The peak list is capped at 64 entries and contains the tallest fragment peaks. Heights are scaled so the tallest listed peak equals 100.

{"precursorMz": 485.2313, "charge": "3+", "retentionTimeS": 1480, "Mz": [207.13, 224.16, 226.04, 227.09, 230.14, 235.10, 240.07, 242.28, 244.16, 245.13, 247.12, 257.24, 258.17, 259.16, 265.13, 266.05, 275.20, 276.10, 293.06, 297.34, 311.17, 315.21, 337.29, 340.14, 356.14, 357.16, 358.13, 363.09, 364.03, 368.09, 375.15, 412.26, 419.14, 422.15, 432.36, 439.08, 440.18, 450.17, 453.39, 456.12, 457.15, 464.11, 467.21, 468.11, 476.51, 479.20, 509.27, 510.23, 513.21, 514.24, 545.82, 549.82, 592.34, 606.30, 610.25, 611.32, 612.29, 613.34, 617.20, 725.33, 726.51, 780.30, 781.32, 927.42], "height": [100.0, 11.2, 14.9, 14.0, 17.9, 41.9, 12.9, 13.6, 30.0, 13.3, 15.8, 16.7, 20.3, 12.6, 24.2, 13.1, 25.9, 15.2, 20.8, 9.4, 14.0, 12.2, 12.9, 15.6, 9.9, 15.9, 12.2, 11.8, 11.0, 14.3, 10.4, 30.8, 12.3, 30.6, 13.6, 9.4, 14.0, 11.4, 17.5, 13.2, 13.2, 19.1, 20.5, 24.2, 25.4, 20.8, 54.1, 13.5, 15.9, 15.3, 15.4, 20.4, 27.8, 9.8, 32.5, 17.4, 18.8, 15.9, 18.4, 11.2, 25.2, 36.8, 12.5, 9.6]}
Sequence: AYEYM(ox)GLTPHQK 99%
Chemical formula: C65H96N16O20S | Precursor error: +0.9 ppm | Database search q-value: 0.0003 | Species: Bacillus subtilis | Stretches of unproven order: A1-Y2, G6-T8, Q11-K12
Peak annotations: a2 207.13 | b2 235.10 | y2-NH3 258.17 | y2 275.20 | y3 412.26 | y4 509.27 | y4 iso1 510.23 | y9++ 545.82 | y5-H2O 592.34 | y5 or y10++ 610.25 | y7 780.30 | y7 iso1 781.32 | y8 927.42

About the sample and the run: Sample origin: Bacillus subtilis subsp. subtilis NCIB 3610 = ATCC 6051 = DSM 10. Digestion: trypsin. Fragmentation technique: HCD. Fragment masses are of low resolution, good to about 0.5 m/z.